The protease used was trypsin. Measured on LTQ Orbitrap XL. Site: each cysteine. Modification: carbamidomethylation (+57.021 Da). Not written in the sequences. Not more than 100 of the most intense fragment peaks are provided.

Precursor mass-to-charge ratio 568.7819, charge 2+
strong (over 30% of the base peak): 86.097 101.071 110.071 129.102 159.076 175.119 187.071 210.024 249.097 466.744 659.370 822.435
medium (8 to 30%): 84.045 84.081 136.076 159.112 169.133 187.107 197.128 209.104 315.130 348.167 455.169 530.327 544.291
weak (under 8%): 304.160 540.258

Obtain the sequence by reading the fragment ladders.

The precursor's neutral mass is 1135.549 Da, given m/z 568.7819 and charge 2+.

Take water plus a proton (19.018) as the start and read the y series from the C-terminus:
y1 175.119: +156.101 = R
y2 304.160: +129.041 = E
y4 530.327: +226.167 = tentatively L/I + L/I
y5 659.370: +129.043 = E
y6 822.435: +163.065 = Y
Interval from the last y ion to the full peptide (MH+): 314.12 = a gap that fits Q + W (order open)

With a proton (1.007) as the starting point, the b ladder from the N-terminus reads:
b? 187.071: +186.064 = a gap that fits W, or A + D, or E + G (order open)
b? 315.130: +128.059 = Q

That gives <gap 186.064>QYE<gap 226.167>ER; these steps do not settle the rest.

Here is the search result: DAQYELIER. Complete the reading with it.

186.064 Da is DA, whose residues add up to 186.064.
226.167 Da is LI, whose residues add up to 226.168.
The peptide's calculated mass is 1135.551 Da.

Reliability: 0.99
Labelled peaks:
84.045	immonium E-H2O
86.097	immonium L/I
101.071	immonium Q
136.076	immonium Y
159.076	a2
175.119	y1
187.071	b2
304.160	y2
315.130	b3
466.744	y7-H2O²⁺
530.327	y4
659.370	y5
822.435	y6